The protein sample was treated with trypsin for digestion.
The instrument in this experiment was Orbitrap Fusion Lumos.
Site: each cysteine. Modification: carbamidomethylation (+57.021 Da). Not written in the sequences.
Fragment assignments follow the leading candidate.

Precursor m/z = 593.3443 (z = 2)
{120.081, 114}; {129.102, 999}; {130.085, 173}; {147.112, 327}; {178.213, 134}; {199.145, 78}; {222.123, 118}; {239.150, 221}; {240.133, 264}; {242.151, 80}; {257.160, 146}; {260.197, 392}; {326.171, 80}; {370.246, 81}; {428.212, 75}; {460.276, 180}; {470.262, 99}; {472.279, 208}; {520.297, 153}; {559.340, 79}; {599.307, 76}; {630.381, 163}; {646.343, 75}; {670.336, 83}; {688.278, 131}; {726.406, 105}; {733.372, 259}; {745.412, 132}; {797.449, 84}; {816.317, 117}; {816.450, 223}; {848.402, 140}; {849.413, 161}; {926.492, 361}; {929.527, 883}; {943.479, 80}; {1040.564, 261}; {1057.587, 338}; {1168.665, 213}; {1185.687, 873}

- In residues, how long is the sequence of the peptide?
  11 residues.

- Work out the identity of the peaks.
  147.112 is y1, 260.197 is y2, 460.276 is y4, 559.340 is y5, 630.381 is y6, 745.412 is y7, 816.450 is y8, 929.527 is y9, 1057.587 is y10, 257.160 is b2, 370.246 is b3, 726.406 is b7, 797.449 is b8, 926.492 is b9, 520.297 is b10²⁺, 129.102 is y1-H2O, 130.085 is y1-NH3, 1040.564 is y10-NH3, 239.150 is b2-H2O, 240.133 is b2-NH3, 1185.687 is p, 242.151 is QL internal, 428.212 is QLAD internal

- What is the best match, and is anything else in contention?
  KQLADAVAELK [high, 99%]